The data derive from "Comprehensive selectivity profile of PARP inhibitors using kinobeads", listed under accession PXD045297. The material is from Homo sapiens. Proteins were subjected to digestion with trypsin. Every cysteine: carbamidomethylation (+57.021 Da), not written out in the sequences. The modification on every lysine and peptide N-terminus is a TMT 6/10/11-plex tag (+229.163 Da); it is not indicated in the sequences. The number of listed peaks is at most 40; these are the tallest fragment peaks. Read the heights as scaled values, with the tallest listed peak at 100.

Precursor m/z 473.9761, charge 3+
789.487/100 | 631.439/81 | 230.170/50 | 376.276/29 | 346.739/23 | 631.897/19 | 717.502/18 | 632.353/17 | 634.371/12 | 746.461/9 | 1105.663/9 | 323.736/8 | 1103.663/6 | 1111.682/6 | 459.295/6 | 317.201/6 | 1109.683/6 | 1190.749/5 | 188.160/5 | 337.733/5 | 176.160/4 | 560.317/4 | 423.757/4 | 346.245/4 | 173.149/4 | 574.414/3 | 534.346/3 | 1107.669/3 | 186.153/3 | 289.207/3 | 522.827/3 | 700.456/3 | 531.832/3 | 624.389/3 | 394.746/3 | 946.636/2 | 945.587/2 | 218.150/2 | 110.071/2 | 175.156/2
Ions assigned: 376.276: y1 +K; 574.414: y3 +VV; 631.439: y4 +G; 746.461: y5 +N(deam); 317.201: b1 +S; 337.733: b2^2 +K; 789.487: b3 +N(deam); 423.757: b4^2 +G; 945.587: b5 +V; 522.827: b6^2 +V; 289.207: a1; 230.170: cleaved tag
Candidates:
#1 SKN(deam)GVVK: 99%
Modifications: deamidation on N3; Chemical formula: C55[13C]12H117N12[15N]3O17; Monoisotopic mass: 1418.9066 Da; Explained intensity: 61%; Organism: Homo sapiens; Stretches of unproven order: none